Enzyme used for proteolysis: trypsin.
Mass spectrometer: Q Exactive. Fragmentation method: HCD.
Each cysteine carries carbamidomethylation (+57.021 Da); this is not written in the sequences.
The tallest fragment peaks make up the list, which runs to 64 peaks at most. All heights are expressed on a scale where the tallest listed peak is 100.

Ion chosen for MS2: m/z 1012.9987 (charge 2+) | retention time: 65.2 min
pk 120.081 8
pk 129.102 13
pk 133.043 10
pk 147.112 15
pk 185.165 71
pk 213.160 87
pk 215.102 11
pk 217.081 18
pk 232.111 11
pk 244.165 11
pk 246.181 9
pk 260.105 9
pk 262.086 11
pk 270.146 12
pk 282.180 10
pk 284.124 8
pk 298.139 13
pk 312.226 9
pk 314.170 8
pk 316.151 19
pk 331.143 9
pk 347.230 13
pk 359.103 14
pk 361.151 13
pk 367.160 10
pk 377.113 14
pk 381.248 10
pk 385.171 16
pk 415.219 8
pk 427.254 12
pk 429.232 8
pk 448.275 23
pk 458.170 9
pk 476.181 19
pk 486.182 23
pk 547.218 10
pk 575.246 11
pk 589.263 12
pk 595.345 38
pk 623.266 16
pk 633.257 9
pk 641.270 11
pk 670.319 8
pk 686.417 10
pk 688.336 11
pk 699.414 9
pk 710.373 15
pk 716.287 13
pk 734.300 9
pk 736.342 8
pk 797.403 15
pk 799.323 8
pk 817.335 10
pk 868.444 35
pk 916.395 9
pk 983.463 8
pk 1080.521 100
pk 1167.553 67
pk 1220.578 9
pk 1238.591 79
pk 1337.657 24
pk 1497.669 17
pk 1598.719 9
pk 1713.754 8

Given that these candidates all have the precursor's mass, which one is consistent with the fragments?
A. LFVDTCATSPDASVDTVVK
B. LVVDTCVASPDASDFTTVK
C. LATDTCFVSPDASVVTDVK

Select B (LVVDTCVASPDASDFTTVK). Match counts for b and y ions: 3 for A, 20 for B and 2 for C.

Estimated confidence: very strong
Peak annotations:
y_1: 147.11
y_2: 246.18
y_3: 347.23
y_4: 448.28
y_5: 595.35
y_6: 710.37
y_7: 797.40
y_8: 868.44
y_9: 983.46
y_10: 1080.52
y_11: 1167.55
y_12: 1238.59
y_13: 1337.66
y_14: 1497.67
y_15: 1598.72
y_16: 1713.75
b_2: 213.16
b_3: 312.23
b_4: 427.25
b_6: 688.34
y_1-H2O: 129.10
y_12-H2O: 1220.58
b_6-H2O: 670.32
a_2: 185.17
internal-VD: 215.10
internal-DT: 217.08
internal-CV-CO: 232.11
internal-CV: 260.11
internal-TC: 262.09
internal-PDA: 284.12
internal-VDT-H2O: 298.14
internal-VVD: 314.17
internal-VDT: 316.15
internal-CVA: 331.14
internal-DTC-H2O: 359.10
internal-TCV: 361.15
internal-DTC: 377.11
internal-VVDT: 415.22
internal-VDTC: 476.18
internal-PDASD: 486.18
immonium F: 120.08
immonium C(cam): 133.04